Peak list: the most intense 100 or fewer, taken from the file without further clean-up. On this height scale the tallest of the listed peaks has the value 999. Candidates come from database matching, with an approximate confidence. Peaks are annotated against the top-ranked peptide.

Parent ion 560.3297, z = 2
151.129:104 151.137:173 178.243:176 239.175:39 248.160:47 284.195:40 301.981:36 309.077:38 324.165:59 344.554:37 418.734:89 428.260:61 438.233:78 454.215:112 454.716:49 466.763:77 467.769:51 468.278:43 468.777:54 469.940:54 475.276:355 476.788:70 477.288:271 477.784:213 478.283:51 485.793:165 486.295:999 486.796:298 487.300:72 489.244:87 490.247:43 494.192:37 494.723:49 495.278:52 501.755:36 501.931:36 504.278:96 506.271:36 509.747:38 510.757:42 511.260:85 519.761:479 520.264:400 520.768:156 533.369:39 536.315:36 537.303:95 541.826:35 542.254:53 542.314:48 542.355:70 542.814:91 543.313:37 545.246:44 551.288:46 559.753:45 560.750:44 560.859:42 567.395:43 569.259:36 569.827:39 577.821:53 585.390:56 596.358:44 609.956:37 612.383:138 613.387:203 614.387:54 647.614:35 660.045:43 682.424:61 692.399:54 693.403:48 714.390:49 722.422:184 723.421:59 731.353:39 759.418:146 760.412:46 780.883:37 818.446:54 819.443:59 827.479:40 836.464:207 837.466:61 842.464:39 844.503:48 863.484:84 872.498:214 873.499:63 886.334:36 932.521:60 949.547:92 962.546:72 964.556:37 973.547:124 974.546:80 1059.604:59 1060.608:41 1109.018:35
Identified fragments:
438.233,y4
537.303,y5 +V
722.422,y7 +GK
836.464,y8 +N
418.734,y8^2+
949.547,y9 +L
475.276,y9^2+
284.195,b3 +GLL
682.424,b7
973.547,b10 +GSF
818.446,y8-18
819.443,y8-17
932.521,y9-17
466.763,y9-17^2+
723.421,y7 isotope
837.466,y8 isotope
974.546,b10 isotope
Candidates, best first: {"GLLNGKVGSFK": "very high"}
Calculated monoisotopic mass: 1118.6448 Da; Matched intensity: 19%; Bond coverage: 6 of 10; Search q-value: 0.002; Observed mass: 1118.645 Da
Likely co-fragmented peptide: RTAVPSFLTK [z=2] - y2 248.160, b4 428.260, y6 692.399, b7 759.418, b8 872.498

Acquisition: Source species: Homo sapiens. Sample details: material: CD34-enriched hematopoietic progenitor cells from mobilized blood; clinical group: benign (no hematological malignancy); extract: HLA class I peptides (W6/32 immunoaffinity); method: nano-LC-MS/MS, Orbitrap Fusion Lumos, CID, positive. Digestion enzyme: none used. Precursors were fragmented using CID.